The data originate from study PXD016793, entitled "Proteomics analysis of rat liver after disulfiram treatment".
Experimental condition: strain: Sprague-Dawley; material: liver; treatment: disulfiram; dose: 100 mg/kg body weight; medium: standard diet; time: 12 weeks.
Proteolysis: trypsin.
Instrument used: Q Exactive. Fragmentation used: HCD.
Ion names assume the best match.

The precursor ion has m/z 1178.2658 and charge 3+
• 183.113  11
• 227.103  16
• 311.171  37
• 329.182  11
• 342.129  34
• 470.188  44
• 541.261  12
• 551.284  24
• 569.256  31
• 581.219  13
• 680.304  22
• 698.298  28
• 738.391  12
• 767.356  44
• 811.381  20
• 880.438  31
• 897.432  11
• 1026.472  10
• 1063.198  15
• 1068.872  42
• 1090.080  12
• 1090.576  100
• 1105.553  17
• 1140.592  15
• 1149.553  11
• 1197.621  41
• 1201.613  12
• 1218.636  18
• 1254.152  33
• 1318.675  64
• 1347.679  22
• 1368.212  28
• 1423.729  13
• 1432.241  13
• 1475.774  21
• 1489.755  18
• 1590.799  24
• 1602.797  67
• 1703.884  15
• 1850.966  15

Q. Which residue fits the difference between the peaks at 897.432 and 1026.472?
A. The gap comes to 129.040. The residue that fits is glutamate (E), residue mass 129.043.

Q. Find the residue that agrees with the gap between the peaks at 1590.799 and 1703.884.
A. The residue mass of leucine or isoleucine (L/I) is 113.084, which matches the gap of 113.085.

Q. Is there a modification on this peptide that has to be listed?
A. No modification to report.

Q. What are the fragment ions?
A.
183.113  b2-H2O
227.103  internal PE
311.171  b3-H2O
329.182  b3
342.129  internal PED
470.188  internal QPED
551.284  y4
569.256  internal PEDQV
698.298  internal PEDQVE
738.391  y12^2+
767.356  y6
880.438  y7
897.432  b8
1026.472  b9
1068.872  y28^3+
1090.576  y9
1140.592  y20^2+
1149.553  b21-NH3^2+
1197.621  y21^2+
1201.613  y10-NH3
1218.636  y10
1254.152  y22^2+
1318.675  y23^2+
1347.679  y11
1368.212  y24^2+
1423.729  y25-NH3^2+
1432.241  y25^2+
1475.774  y12
1489.755  y26^2+
1590.799  y13
1602.797  y28^2+
1703.884  y14
1850.966  y15

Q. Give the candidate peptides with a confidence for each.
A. LSQPEDQVEINTGSALFIDKEQPILSEFQEK
How sure: high